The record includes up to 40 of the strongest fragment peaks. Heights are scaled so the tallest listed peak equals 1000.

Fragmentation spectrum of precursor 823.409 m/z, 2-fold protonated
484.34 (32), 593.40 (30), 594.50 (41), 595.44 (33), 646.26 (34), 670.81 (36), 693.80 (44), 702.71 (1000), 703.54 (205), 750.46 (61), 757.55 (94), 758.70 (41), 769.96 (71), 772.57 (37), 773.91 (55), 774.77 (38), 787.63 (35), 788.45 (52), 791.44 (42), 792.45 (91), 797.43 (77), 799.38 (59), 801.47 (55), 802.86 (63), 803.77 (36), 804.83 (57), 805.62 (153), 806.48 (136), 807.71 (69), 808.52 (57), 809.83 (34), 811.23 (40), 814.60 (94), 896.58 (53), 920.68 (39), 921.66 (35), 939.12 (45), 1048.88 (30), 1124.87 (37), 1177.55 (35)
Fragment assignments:
750.46 → y6
1177.55 → y10
702.71 → y12^2
896.58 → b8
797.43 → a7
814.60 → p-H2O^2
Candidate sequences:
- EIPEEQVANLM[Oxidation]QTK (probable, 90%)
Modifications: oxidation on M11; Calculated monoisotopic mass: 1644.8029 Da; Order not shown by the fragments: E1-I2, P3-E4, E5-A8, N9-K14

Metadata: Taxon: Selaginella moellendorffii. Sample details: run type: fraction series; material: green tissue; extract: native protein extract, size exclusion chromatography; fraction: SEC fraction 12. Proteins were cut into peptides with trypsin. Instrument for these spectra: Orbitrap Fusion Lumos. Expect fragment mass errors of up to 0.5 m/z.